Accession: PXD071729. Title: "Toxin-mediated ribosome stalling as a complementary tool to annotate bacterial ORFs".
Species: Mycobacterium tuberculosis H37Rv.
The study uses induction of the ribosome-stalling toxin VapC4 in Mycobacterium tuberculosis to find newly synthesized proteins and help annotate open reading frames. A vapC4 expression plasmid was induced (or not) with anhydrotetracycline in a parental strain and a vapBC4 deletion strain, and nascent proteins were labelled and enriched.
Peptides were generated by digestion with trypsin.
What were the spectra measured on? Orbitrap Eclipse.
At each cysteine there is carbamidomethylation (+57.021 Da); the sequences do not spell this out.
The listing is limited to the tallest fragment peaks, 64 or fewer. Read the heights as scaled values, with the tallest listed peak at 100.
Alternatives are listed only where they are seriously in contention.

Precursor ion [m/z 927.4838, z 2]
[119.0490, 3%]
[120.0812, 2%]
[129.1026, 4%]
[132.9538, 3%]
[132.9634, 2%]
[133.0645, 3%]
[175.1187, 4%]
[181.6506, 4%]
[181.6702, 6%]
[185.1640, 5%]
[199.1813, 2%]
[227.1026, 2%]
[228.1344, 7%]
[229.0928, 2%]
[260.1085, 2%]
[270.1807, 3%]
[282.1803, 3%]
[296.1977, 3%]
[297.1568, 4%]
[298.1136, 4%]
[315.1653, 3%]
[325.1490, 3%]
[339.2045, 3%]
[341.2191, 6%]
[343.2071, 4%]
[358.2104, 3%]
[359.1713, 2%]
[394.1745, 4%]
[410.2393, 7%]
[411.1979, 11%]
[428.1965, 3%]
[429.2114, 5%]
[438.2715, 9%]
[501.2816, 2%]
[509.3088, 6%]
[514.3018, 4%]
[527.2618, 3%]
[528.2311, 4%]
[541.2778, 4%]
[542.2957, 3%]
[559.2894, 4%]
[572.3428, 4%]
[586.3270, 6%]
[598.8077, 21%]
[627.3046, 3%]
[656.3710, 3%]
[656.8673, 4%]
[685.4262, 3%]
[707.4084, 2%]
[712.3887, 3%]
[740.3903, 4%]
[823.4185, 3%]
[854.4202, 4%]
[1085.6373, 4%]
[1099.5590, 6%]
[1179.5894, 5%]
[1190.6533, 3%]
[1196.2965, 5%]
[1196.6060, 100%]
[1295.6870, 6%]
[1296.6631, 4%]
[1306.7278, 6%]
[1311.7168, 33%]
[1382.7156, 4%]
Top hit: LVGAMSVPPTWEGSVPAR (confident)
PTMs: none
Molecular formula: C83H132N22O24S
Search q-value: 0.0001
From protein: Uncharacterized PPE family protein PPE38 (PPE38, P9WHZ9)
Position in protein: 307-324
Order taken from the database: L1-G3, P9-E12, G13-V15, P16-A17
Explained peaks:
y1	175.1187
a2	185.1640
int. VGA	228.1344
int. GAM	260.1085
b3	270.1807
b4	341.2191
y3	343.2071
b6-18	541.2778
b6	559.2894
y6	586.3270
y11^2+	598.8077
y10	1099.5590
y11-17	1179.5894
y11	1196.6060
y12	1295.6870
y13	1382.7156